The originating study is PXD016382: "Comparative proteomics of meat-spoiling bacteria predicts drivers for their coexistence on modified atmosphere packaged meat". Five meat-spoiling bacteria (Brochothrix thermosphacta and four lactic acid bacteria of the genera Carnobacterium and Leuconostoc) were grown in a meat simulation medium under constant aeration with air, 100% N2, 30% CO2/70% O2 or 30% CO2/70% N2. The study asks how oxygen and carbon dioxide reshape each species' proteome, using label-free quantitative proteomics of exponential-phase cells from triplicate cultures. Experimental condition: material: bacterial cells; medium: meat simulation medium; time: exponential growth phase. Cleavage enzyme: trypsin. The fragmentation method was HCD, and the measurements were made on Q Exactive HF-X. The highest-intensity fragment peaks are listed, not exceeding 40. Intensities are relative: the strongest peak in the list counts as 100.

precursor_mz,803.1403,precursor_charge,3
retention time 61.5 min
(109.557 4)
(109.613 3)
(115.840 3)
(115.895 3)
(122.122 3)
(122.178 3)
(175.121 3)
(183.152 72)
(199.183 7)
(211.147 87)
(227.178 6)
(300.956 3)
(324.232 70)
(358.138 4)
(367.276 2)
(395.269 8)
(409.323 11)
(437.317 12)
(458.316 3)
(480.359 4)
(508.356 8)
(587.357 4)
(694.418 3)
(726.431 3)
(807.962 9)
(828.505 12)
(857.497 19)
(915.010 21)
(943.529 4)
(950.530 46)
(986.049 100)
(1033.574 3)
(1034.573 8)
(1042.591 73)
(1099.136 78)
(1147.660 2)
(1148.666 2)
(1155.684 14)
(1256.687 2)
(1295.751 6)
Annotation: 175.121 y(1) | 458.316 y(4) | 587.357 y(5) | 828.505 y(7) | 943.529 y(8) | 1295.751 y(12) | 726.431 y(13)^2 | 807.962 y(14)^2 | 857.497 y(15)^2 | 915.010 y(16)^2 | 950.530 y(17)^2 | 986.049 y(18)^2 | 1042.591 y(19)^2 | 1099.136 y(20)^2 | 1155.684 y(21)^2 | 211.147 b(2) | 324.232 b(3) | 437.317 b(4) | 508.356 b(5) | 694.418 b(7) | 183.152 a(2) | 409.323 a(4) | 480.359 a(5) | 199.183 int LL-CO | 227.178 int LL
Top candidate: PLLIAADVYRPAAIDQLEILGR
Estimated probability: 0.99
Lower-ranked matches: -
PTMs: none
Chemical formula: C110H183N29O31
Mass error: +14.8 ppm
Share of listed intensity explained: 92%
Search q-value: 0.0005
Precursor neutral mass: 2406.399 Da
Order taken from the database: P11-I14, Q16-L17, I19-G21